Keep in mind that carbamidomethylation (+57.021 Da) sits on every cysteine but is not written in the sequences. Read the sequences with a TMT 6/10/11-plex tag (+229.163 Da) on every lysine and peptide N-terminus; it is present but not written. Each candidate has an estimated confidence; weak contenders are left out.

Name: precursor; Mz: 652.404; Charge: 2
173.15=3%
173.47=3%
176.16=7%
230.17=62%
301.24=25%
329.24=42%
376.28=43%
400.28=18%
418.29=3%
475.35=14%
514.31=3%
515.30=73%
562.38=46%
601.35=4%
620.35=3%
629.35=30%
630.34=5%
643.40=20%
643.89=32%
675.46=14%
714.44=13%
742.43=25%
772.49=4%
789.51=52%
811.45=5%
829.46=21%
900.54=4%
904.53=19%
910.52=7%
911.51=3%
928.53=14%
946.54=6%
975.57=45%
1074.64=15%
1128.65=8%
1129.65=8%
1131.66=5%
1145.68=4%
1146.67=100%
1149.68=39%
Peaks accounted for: [(376.28, "y1 +K"), (475.35, "y2 +V"), (562.38, "y3 +S"), (675.46, "y4 +I"), (789.51, "y5 +N"), (904.53, "y6 +D"), (975.57, "y7 +A"), (329.24, "b1 +V"), (400.28, "b2 +A"), (515.30, "b3 +D"), (629.35, "b4 +N"), (742.43, "b5 +I"), (829.46, "b6 +S"), (928.53, "b7 +V"), (772.49, "y5-NH3"), (811.45, "b6-H2O"), (910.52, "b7-H2O"), (911.51, "b7-NH3"), (301.24, "a1"), (601.35, "a4"), (714.44, "a5"), (900.54, "a7"), (643.40, "p-H2O^2"), (643.89, "p-NH3^2"), (230.17, "intact tag")]
Putative peptide: VADNISVK - confident
PTMs: only the fixed ones; Molecular formula: C52[13C]8H104N12[15N]2O17; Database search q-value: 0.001; Measured neutral mass: 1302.793 Da; Residues whose order the peaks leave open: none

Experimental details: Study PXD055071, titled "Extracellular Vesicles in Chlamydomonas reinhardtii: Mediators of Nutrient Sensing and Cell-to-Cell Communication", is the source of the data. Sample from Chlamydomonas reinhardtii. Conditions of this sample: material: extracellular vesicles from culture medium. The protein sample was treated with trypsin for digestion. Instrument: Orbitrap Fusion, HCD.